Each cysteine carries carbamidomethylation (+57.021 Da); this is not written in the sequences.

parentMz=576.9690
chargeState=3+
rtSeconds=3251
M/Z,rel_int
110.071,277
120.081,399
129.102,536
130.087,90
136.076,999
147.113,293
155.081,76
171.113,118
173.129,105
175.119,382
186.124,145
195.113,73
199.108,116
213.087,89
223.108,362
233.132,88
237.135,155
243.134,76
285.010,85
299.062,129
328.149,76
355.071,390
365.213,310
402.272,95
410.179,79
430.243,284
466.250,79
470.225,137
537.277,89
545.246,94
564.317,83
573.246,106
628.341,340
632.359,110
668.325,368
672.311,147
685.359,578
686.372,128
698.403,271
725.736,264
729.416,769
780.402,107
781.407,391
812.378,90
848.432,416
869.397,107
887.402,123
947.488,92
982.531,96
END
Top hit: SGQHYVASGLPTEAALK
Probability correct: 0.99
Calculated mass: 1727.8842 Da
Intensity explained: 41%
Bonds covered: 8 of 16
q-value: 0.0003
From protein: P-type Ca(2+) transporter (LOC101257236, A0A3Q7J1A8)
Residues: 456-472
Organism: Solanum lycopersicum
Residues the ladder does not order: S1-H4, A7-G9, T12-E13, A14-L16
Peak identities: 110.071 (immonium H), 129.102 (y1-H2O), 130.087 (y1-NH3), 136.076 (immonium Y), 147.113 (y1), 328.149 (b6-NH3^2+), 365.213 (y7^2+), 402.272 (y4), 410.179 (b4), 470.225 (int PTEAA), 545.246 (a5), 573.246 (b5), 632.359 (y6), 672.311 (b6), 729.416 (y7), 812.378 (b8-H2O), 869.397 (b9-H2O), 887.402 (b9)

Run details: Taxon: Solanum lycopersicum. Experimental condition: strain: Micro-Tom; material: stamens from 10 mm floral buds. Proteolysis: trypsin. The measurements were made on Q Exactive.